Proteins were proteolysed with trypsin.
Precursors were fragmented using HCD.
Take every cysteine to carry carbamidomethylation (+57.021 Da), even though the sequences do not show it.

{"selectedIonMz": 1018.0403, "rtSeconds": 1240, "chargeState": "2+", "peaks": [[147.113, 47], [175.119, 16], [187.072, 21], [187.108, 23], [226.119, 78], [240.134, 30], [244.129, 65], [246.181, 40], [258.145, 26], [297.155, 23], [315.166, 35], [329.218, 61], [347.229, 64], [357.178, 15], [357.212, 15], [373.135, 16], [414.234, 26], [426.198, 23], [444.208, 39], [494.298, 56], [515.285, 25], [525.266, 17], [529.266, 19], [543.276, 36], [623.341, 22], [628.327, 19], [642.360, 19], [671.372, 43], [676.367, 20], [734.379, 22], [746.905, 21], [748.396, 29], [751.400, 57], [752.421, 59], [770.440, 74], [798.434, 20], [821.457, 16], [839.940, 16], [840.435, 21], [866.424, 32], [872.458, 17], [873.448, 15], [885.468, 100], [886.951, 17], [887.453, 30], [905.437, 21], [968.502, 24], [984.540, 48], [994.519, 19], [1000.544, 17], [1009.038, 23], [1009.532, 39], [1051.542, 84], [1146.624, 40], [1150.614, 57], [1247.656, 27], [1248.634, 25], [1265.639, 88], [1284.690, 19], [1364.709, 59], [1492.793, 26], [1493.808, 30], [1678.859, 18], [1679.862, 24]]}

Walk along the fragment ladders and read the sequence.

At charge 2+, a precursor m/z of 1018.0403 gives a neutral mass of 2034.066 Da.

Here is the y series, read from the C-terminus and starting from water plus a proton (19.018):
y1 147.113: +128.095 = K
y2 246.181: +99.068 = V
y3 347.229: +101.048 = T
y4 494.298: +147.069 = F
y5 623.341: +129.043 = E
y6 751.400: +128.059 = Q
y7 866.424: +115.024 = D
y8 994.519: +128.095 = K
y9 1051.542: +57.023 = G
y10 1150.614: +99.072 = V
y11 1265.639: +115.025 = D
y12 1364.709: +99.070 = V
y13 1492.793: +128.084 = K
y 1678.859: +186.066 = a gap that fits W, or A + D, or E + G (order open)
From the final y ion to the whole peptide (MH+): 356.21 = an unassigned stretch

b series, N-terminal end first, starting from the mass of a proton (1.007):
b2 187.108: +186.101 = a gap that fits S + V (order open)
b3 244.129: +57.021 = G
b4 357.212: +113.083 = L/I
b5 414.234: +57.022 = G
b6 543.276: +129.042 = E
b7 671.372: +128.096 = K
b8 770.440: +99.068 = V
b9 885.468: +115.028 = D
b10 984.540: +99.072 = V
b 1284.690: +300.150 = an unassigned stretch

Putting the steps together: [186.101]GLGEKVDVGKDQEFTVK. This is not a full sequence. L stands for leucine or isoleucine, which have the same mass.

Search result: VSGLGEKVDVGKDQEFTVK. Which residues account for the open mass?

186.101: VS, 186.100 by calculation
The whole peptide comes to 2034.063 Da, against 2034.066 measured.

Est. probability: 99%
Labelled peaks: 147.113 [y1], 187.072 [internal GE], 187.108 [b2], 226.119 [b3-H2O], 240.134 [internal EK-H2O], 244.129 [b3], 246.181 [y2], 258.145 [internal EK], 297.155 [internal GEK-H2O], 315.166 [internal GEK], 329.218 [y3-H2O], 347.229 [y3], 357.178 [internal GLGE], 357.212 [b4], 373.135 [internal DQE], 414.234 [b5], 494.298 [y4], 515.285 [a6], 525.266 [b6-H2O], 543.276 [b6], 623.341 [y5], 671.372 [b7], 734.379 [y6-NH3], 746.905 [y13 2+], 751.400 [y6], 770.440 [b8], 839.940 [y15 2+], 840.435 [y15 2+ M+1], 866.424 [y7], 885.468 [b9], 968.502 [y18 2+], 984.540 [b10], 994.519 [y8], 1009.038 [precursor-H2O 2+], 1009.532 [precursor-NH3 2+], 1051.542 [y9], 1150.614 [y10], 1265.639 [y11], 1284.690 [b13], 1364.709 [y12], 1492.793 [y13], 1493.808 [y13 M+1], 1678.859 [y15], 1679.862 [y15 M+1]